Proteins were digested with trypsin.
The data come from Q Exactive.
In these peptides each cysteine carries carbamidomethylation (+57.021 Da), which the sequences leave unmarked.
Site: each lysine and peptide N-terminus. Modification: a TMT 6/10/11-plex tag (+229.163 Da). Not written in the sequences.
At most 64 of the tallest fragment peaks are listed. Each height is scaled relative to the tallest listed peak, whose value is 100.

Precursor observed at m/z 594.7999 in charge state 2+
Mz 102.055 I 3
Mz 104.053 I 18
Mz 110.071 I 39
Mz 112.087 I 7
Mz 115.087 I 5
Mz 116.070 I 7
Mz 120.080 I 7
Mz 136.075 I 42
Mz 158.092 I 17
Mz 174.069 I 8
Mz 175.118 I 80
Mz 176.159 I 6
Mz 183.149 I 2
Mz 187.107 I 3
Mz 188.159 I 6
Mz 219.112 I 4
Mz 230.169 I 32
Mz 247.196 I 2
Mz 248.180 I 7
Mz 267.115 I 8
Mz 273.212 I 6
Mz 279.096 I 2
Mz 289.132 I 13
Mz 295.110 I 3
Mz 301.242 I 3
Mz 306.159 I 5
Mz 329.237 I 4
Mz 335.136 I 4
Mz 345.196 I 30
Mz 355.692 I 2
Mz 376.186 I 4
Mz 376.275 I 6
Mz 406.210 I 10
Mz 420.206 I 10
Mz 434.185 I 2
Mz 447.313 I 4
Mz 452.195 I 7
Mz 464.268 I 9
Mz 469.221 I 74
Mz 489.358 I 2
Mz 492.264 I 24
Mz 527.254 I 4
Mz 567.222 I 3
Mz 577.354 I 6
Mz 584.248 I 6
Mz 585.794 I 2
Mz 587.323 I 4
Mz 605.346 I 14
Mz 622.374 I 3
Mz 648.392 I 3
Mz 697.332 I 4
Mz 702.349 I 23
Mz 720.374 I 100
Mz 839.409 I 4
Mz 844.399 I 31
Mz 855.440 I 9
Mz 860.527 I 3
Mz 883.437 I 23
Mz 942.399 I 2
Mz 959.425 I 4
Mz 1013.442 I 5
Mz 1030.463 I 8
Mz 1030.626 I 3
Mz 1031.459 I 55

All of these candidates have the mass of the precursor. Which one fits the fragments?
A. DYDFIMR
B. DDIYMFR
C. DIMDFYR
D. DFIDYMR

DFIDYMR, option D. The number of matched b and y ions is 5 for A, 3 for B, 3 for C and 11 for D.

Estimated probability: 0.99
Interpreted peaks:
| m/z | ion |
|---|---|
| 104.053 | imm(M) |
| 112.087 | imm(R-NH3) |
| 120.080 | imm(F) |
| 136.075 | imm(Y) |
| 158.092 | y1-NH3 |
| 175.118 | y1 |
| 230.169 | cleaved tag |
| 267.115 | int YM-CO |
| 279.096 | int DY |
| 289.132 | y2-NH3 |
| 295.110 | int YM |
| 306.159 | y2 |
| 345.196 | b1 |
| 376.186 | int FID |
| 452.195 | y3-NH3 |
| 464.268 | a2 |
| 469.221 | y3 |
| 492.264 | b2 |
| 567.222 | y4-NH3 |
| 577.354 | a3 |
| 584.248 | y4 |
| 585.794 | p-H2O++ |
| 605.346 | b3 |
| 697.332 | y5 |
| 720.374 | b4 |
| 844.399 | y6 |
| 855.440 | a5 |
| 883.437 | b5 |